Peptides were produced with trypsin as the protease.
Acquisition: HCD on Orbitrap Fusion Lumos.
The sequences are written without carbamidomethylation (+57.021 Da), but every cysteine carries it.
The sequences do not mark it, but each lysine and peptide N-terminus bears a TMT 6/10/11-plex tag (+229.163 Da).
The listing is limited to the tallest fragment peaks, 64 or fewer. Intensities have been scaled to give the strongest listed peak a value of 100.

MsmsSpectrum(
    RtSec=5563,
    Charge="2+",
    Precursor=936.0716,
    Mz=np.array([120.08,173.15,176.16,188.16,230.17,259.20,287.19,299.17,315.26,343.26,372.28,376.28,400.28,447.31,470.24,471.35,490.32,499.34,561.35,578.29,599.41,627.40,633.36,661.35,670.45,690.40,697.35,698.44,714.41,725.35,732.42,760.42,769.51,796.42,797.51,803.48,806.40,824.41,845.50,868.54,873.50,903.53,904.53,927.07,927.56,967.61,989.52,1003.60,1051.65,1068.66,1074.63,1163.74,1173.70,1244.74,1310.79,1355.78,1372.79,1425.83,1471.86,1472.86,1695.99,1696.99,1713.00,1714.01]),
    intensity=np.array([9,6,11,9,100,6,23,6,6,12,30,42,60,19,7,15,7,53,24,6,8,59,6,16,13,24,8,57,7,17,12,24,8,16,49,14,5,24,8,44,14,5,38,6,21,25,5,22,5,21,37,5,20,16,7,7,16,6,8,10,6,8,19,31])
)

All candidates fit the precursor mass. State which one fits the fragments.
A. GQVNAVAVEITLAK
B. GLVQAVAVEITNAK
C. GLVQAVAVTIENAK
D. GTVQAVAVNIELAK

C, that is, GLVQAVAVTIENAK. Ion matches (b and y): 3 for A, 19 for B, 22 for C and 3 for D.

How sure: 99%
Assigned peaks: {"cleaved tag": 230.17, "a1+": 259.20, "b1+": 287.19, "VQA internal": 299.17, "a2+": 372.28, "y1+": 376.28, "b2+": 400.28, "y2+": 447.31, "a3+": 471.35, "b3+": 499.34, "y3+": 561.35, "a4+": 599.41, "b4+": 627.40, "a5+": 670.45, "y4+": 690.40, "b5+": 698.44, "a6+": 769.51, "b6+": 797.51, "y5+": 803.48, "b7+": 868.54, "y6+": 904.53, "p-H2O++": 927.07, "p-NH3++": 927.56, "b8+": 967.61, "y7+": 1003.60, "b9+": 1068.66, "y8+": 1074.63, "b10-H2O+": 1163.74, "y9+": 1173.70, "y10+": 1244.74, "b11+": 1310.79, "y11-NH3+": 1355.78, "y11+": 1372.79, "y12+": 1471.86, "y12+ isotope": 1472.86}